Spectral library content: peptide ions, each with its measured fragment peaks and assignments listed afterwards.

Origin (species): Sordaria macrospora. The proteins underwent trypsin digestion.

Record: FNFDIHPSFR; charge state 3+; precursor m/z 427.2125
120.081	999 <Imm-F>
506.272	704 <y4>
110.071	244 <Imm-H>
643.328	167 <y5>
217.097	119
262.120	102 <b2>
234.123	91 <a2>
871.436	78 <y7>
626.326	77
245.092	77 <b2-NH3>
147.065	75
175.119	70 <y1>
322.169	64 <y5++>
200.139	64
203.128	60
756.401	59 <y6>
251.150	57 <int IH>
129.102	57
129.055	51
136.076	51
436.227	37 <y7++>
147.113	36
740.397	34
503.203	31
627.278	30
175.086	28
166.061	28
263.102	27 <int FD>
409.218	22 <y3>
199.180	22
201.123	22
489.251	22 <y4-NH3>
509.759	21 <y8++>
126.489	21
313.162	18 <y5-H2O++>
130.086	17
267.149	17
101.059	17
366.175	16 <int DIH>
253.642	16 <y4++>
251.101	15
378.708	15 <y6++>
377.146	14 <int NFD>
280.104	13
95.232	12
243.133	11
111.044	11
163.111	11
167.965	11
183.112	11
229.503	11
270.330	11
95.316	11
Est. probability: 0.99

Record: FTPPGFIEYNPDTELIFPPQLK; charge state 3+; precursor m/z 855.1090
582.360	999 <y5>
729.429	613 <y6>
918.435	332
842.514	265 <y7>
485.309	178 <y4>
296.123	164 <int PDT-H2O>
1166.551	152 <b10>
955.597	130 <y8>
213.087	116 <int PD>
1213.542	104
1231.561	101
641.332	99 <int PPGFIE>
1130.506	97
901.410	84
1361.602	84 <b12-NH3>
760.402	80 <b7>
512.288	78 <int PPGFI>
804.393	66
564.350	66
672.302	62
436.255	62 <int PPQL>
1360.616	62 <b12-H2O>
454.267	57
1052.500	57 <b9>
323.170	57 <int PPQ>
647.318	52 <b6>
443.176	50 <int PDTE>
425.164	47
889.434	47
1608.698	46
314.135	43 <int PDT>
221.129	42 <a2>
1342.583	42
1149.524	41 <b10-NH3>
671.797	36
1397.754	35 <y12>
249.123	32 <b2>
1474.662	32
1185.672	31
231.095	31 <int TE>
805.385	30
226.119	29 <int PQ>
176.103	29
1148.531	27 <b10-H2O>
1084.638	27 <y9>
399.202	27 <int PPGF>
217.134	27 <int FP-CO>
470.238	24 <int FPPQ>
1590.696	23 <b14-H2O>
260.197	21 <y2>
199.180	20
278.114	20 <int YN>
711.413	20
1196.524	20
920.423	19
371.218	19
245.128	19 <int FP>
821.396	18
397.170	18
1473.688	16
215.139	16
344.181	15 <int TEL>
408.261	15
233.164	15
Est. probability: 0.99